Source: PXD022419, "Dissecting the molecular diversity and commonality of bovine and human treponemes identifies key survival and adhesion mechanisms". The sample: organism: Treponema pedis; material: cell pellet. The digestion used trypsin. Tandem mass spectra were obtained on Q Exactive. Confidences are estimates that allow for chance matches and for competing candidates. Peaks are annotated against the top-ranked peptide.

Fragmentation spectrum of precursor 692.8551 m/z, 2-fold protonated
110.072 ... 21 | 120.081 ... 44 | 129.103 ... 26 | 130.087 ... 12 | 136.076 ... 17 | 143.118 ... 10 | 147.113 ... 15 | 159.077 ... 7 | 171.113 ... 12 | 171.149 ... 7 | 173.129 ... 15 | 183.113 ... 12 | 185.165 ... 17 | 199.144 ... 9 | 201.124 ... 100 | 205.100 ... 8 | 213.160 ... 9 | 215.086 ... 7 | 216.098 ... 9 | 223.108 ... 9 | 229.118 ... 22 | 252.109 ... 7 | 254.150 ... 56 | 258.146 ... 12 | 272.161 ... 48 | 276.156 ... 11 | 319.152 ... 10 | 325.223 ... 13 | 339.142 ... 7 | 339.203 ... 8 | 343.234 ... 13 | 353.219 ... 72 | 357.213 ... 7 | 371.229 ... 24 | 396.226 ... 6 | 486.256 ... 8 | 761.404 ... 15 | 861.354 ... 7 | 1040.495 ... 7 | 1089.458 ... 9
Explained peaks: 120.081 imm. F, 129.103 y1-H2O, 130.087 y1-NH3, 136.076 imm. Y, 147.113 y1, 159.077 b2, 216.098 b3, 258.146 y2-H2O, 276.156 y2, 371.229 y3-H2O
Candidate: TGGFELVEYIEK
Estimated confidence: 0.90
PTMs: none
Calculated mass: 1383.6922 Da